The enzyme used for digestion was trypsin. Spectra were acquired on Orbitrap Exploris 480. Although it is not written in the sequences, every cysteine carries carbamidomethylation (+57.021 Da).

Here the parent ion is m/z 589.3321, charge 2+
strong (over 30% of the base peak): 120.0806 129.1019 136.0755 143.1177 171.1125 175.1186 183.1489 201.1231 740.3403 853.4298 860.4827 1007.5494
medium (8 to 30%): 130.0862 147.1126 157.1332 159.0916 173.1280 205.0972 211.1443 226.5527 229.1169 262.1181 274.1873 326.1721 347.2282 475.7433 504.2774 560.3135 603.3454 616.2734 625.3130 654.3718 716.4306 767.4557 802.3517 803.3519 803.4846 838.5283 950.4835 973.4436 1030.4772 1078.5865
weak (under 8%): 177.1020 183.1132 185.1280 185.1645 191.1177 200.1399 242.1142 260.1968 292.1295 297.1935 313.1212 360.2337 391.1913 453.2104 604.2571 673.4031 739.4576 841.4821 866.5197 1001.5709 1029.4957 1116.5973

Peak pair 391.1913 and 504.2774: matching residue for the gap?
Gap 113.0861: leucine or isoleucine (L/I), residue mass 113.0841.

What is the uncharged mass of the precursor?
Mass (neutral) 1176.650 Da, computed as (m/z − 1.00728) × 2.

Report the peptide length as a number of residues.
It contains 11 residues.

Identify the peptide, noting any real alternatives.
#1 VAFGSLVLSER, probability 0.99

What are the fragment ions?
immonium F at 120.0806, a2 at 143.1177, b2 at 171.1125, y1 at 175.1186, internal FGS at 292.1295, y3 at 391.1913, y4 at 504.2774, y5 at 603.3454, y6 at 716.4306, y8 at 860.4827, y9 at 1007.5494, y10 at 1078.5865
Looks chimeric with: FGGIWYYDR [z=2] - b2 at 205.0972, b3 at 262.1181, y3 at 453.2104, y4 at 616.2734, y5 at 802.3517